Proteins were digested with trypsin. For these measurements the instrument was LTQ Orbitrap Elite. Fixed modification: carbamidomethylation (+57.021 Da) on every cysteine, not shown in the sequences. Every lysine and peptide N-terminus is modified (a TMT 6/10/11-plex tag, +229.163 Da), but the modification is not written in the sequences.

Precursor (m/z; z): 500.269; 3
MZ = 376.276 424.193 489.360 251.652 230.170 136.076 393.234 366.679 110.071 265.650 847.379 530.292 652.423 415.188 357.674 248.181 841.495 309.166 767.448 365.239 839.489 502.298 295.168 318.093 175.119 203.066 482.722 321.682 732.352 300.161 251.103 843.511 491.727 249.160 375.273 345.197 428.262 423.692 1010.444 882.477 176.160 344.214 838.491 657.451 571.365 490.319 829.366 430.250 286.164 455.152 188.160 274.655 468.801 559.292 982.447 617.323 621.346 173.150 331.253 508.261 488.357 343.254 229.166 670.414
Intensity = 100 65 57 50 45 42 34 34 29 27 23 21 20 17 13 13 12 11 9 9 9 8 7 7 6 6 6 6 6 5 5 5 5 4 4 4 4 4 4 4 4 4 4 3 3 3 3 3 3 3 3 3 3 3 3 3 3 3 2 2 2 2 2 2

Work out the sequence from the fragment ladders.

The precursor, m/z 500.269 with charge state 3+, has neutral mass 1497.785 Da.

The y ions, taken from the C-terminus, build up from water plus a proton (19.018):
y1 376.276: +357.258 = K(+229.16)
y2 489.360: +113.084 = L/I
y3 652.423: +163.063 = Y
y4 767.448: +115.025 = D
y5 882.477: +115.029 = D
Interval from the last y ion to the full peptide (MH+): 616.32 = a gap, not read here

From a start of one proton (1.007), the b ions read from the N-terminal end:
b1 393.234: +392.227 = Y with the terminal +229.16
b2 530.292: +137.058 = H
b3 617.323: +87.031 = S
b4 732.352: +115.029 = D
b5 847.379: +115.027 = D
b6 1010.444: +163.065 = Y
Going from the last b ion to the whole peptide (MH+ minus water): 470.34 = a gap that fits K(+229.16) + L/I (order open)

Match: YHSDDYIK, calculated mass 1497.787 Da. These steps cannot tell L from I.

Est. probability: 99%
Peak annotations: {"y1": 376.276, "y2": 489.360, "y3": 652.423, "y4": 767.448, "y5": 882.477, "b1": 393.234, "b2": 530.292, "b2 2+": 265.650, "b3": 617.323, "b3 2+": 309.166, "b4": 732.352, "b4 2+": 366.679, "b5": 847.379, "b5 2+": 424.193, "b6": 1010.444, "b3-H2O 2+": 300.161, "b4-H2O 2+": 357.674, "b5-H2O": 829.366, "b5-H2O 2+": 415.188, "a1": 365.239, "a2": 502.298, "a6": 982.447, "internal-SD": 203.066, "internal-SDD": 318.093, "internal-HSDD": 455.152, "immonium H": 110.071, "immonium Y": 136.076, "intact tag": 230.170}